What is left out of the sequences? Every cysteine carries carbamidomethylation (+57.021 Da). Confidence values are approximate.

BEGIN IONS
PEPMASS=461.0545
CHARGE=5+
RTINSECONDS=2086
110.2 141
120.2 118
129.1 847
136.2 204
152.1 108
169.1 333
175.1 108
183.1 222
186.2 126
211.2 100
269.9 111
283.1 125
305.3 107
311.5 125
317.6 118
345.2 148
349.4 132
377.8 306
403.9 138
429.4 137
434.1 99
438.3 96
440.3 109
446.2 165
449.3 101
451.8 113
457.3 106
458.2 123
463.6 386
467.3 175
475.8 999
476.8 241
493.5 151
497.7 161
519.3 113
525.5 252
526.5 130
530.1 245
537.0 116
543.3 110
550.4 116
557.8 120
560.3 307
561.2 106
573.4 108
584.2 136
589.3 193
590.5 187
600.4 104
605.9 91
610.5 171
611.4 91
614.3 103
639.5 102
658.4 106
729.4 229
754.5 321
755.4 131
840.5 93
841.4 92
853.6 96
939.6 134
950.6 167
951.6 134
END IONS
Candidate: GQEVRDTGAPIKVPVGHNTLGR
Posterior probability: 99%
Chemical formula: C98H165N33O31
Theoretical neutral mass: 2300.2349 Da
Intensity explained: 40%
Species: Methylorubrum extorquens
Measured neutral mass: 2300.236 Da
Order taken from the database: G1-Q2, E3-A9, P10-I11, L20-G21
Fragment annotation: 110.2 is immonium H | 169.1 is b2-NH3 | 175.1 is y1 | 186.2 is b2 | 345.2 is y3 | 349.4 is y6++ | 377.8 is y7++ | 446.2 is y4 | 463.6 is y13+++ | 475.8 is y9++ | 525.5 is y10++ | 543.3 is y5-NH3 | 560.3 is y5 | 561.2 is y5 13C | 589.3 is y11++ | 754.5 is y7 | 755.4 is y7 13C | 853.6 is y8 | 950.6 is y9

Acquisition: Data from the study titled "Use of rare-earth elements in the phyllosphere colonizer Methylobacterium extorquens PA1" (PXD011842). Organism(s): Methylorubrum extorquens PA1. The sample: strain: PA1; material: bacterial cells; setting: in planta (Arabidopsis thaliana phyllosphere). Proteolysis: trypsin. Instrument = Orbitrap Fusion; fragmentation = HCD. Expect fragment mass errors of up to 0.5 m/z.